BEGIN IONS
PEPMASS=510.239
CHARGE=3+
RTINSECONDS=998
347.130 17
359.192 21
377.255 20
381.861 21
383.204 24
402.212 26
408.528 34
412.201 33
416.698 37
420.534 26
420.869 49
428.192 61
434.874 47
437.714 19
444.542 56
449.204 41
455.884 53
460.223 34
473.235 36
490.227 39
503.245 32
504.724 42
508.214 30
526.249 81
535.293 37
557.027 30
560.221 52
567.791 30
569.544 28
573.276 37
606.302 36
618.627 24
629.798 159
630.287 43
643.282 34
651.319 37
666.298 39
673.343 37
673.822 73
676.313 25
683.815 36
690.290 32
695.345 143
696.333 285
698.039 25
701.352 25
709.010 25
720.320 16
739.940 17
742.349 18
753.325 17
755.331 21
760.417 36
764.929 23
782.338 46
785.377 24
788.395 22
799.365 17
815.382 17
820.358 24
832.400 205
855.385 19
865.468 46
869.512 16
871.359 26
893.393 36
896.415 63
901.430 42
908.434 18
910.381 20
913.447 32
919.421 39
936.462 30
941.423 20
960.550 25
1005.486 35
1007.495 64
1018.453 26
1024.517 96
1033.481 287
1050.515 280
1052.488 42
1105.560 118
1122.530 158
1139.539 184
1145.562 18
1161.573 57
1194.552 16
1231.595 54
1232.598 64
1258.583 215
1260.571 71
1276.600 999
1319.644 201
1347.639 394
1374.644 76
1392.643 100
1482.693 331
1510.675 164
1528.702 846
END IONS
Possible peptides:
- HLRYFDSNKDAY (prob. 99%)
Intensity explained: 50%; Cleavages seen: 8 of 11; From protein: Arf-GAP with Rho-GAP domain, ANK repeat and PH domain-containing protein 1 (ARAP1, Q96P48); Taxon: Homo sapiens; Observed mass: 1527.695 Da; Stretches of unproven order: L2-F5
Assignments:
m/z 359.192: b5²⁺
m/z 460.223: b7²⁺
m/z 629.798: b10-H2O²⁺
m/z 630.287: b10-NH3²⁺
m/z 696.333: y11²⁺
m/z 815.382: b6-NH3
m/z 832.400: b6
m/z 901.430: b7-H2O
m/z 919.421: b7
m/z 1005.486: a8
m/z 1033.481: b8
m/z 1161.573: b9
m/z 1258.583: b10-H2O
m/z 1260.571: y10-H2O
m/z 1276.600: b10
m/z 1319.644: a11
m/z 1347.639: b11
m/z 1374.644: y11-NH3
m/z 1528.702: prec

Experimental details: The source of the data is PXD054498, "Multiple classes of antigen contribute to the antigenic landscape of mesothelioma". Sample from Homo sapiens. Recorded for this sample: material: pleural effusion cells; clinical group: epithelioid malignant pleural mesothelioma; extract: HLA class I peptides (W6/32 immunoprecipitation). Digestion protocol: none (no protease). The mass spectrometer was Bruker Daltonics timsTOF series.